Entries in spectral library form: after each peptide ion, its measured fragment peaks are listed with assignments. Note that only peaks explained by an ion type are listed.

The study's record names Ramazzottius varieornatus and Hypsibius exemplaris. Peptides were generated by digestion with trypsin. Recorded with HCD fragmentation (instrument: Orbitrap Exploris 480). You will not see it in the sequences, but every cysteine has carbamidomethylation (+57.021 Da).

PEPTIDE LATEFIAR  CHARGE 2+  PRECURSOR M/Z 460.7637
120.08|56 <F immonium>, 157.13|51 <a_2>, 175.12|25 <y_1>, 185.13|43 <b_2>, 203.10|10 <int. TE-CO>, 231.10|17 <int. TE>
246.16|15 <y_2>, 359.24|12 <y_3>, 395.21|15 <y_7-H2O²⁺>, 451.76|13 <precursor-H2O²⁺>, 506.31|53 <y_4>, 635.35|48 <y_5>
736.40|100 <y_6>, 789.43|22 <y_7-H2O>
Certainty: 0.99

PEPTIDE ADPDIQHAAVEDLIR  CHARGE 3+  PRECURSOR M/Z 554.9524
159.08|38 <a_2>, 175.12|29 <y_1>, 187.07|43 <b_2>, 213.09|36 <int. DP>, 229.12|17 <int. DI>, 326.17|24 <int. PDI>
401.29|24 <y_3>, 454.23|18 <int. PDIQ>, 492.93|100 <y_13³⁺>, 512.29|27 <y_9²⁺>, 516.31|20 <y_4>, 567.79|15 <y_10-NH3²⁺>
632.86|20 <y_11²⁺>, 645.36|47 <y_5>, 690.37|55 <y_12²⁺>, 736.36|19 <b_14-NH3²⁺>, 738.89|73 <y_13²⁺>, 744.42|60 <y_6>
815.46|74 <y_7>, 886.50|62 <y_8>, 1023.56|57 <y_9>
Certainty: 0.99

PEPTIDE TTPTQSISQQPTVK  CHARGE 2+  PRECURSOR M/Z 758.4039
171.11|20 <int. TP-CO>, 175.11|21 <a_2>, 181.10|7 <int. TP-H2O>, 199.11|27 <int. TP>, 203.10|15 <b_2>, 216.10|6 <int. QS>
230.11|6 <int. TQ>, 309.16|25 <int. PTQ-H2O>, 327.17|23 <int. PTQ>, 414.20|16 <int. PTQS>, 426.27|8 <y_4-H2O>, 444.28|54 <y_4>
527.28|6 <int. PTQSI>, 549.30|16 <y_10-H2O²⁺>, 554.34|5 <y_5-H2O>, 555.32|8 <y_5-NH3>, 558.31|4 <y_10²⁺>, 558.81|5 <y_10²⁺+i>
572.34|12 <y_5>, 648.35|16 <y_12-H2O²⁺>, 657.36|100 <y_12²⁺>, 700.40|11 <y_6>, 707.88|5 <y_13²⁺>, 787.43|74 <y_7>
900.52|34 <y_8>, 987.55|66 <y_9>, 1098.58|12 <y_10-NH3>, 1115.60|40 <y_10>, 1216.65|28 <y_11>, 1296.69|4 <y_12-NH3>
1313.70|40 <y_12>
Certainty: 0.99

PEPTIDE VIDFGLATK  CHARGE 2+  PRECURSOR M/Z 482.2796
120.08|10 <F immonium>, 129.10|6 <y_1-H2O>, 147.11|7 <y_1>, 185.16|100 <a_2>, 201.12|17 <int. ID-CO>, 213.16|16 <b_2>
229.12|4 <int. ID>, 248.16|13 <y_2>, 319.20|17 <y_3>, 320.12|18 <int. DFG>, 328.19|5 <b_3>, 432.29|4 <y_4>
433.21|8 <int. IDFG>, 489.31|10 <y_5>, 636.38|24 <y_6>, 733.38|14 <y_7-H2O>, 751.40|82 <y_7>, 864.48|20 <y_8>
Certainty: 0.99